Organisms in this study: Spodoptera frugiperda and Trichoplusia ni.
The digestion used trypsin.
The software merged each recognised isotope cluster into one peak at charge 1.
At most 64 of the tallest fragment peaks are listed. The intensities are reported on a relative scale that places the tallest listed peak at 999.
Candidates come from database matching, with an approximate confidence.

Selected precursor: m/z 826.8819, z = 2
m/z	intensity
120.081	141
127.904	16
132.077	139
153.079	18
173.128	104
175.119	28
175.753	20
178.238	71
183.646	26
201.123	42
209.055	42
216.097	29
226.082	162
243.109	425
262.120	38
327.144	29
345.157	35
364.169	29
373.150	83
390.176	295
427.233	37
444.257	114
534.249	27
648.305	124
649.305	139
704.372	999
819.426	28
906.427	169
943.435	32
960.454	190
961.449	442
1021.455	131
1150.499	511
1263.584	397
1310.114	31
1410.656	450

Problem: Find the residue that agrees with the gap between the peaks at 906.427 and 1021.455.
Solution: The difference is 115.028, which corresponds to aspartate (D), residue mass 115.027.

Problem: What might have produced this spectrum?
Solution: NQFIEDSDPYPTAR (prob. 99%)

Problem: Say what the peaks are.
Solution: 175.119 (y1), 444.257 (y4), 704.372 (y6), 906.427 (y8), 1021.455 (y9), 1150.499 (y10), 1263.584 (y11), 1410.656 (y12), 243.109 (b2), 390.176 (b3), 427.233 (y4-NH3), 226.082 (b2-NH3), 373.150 (b3-NH3), 120.081 (immonium F)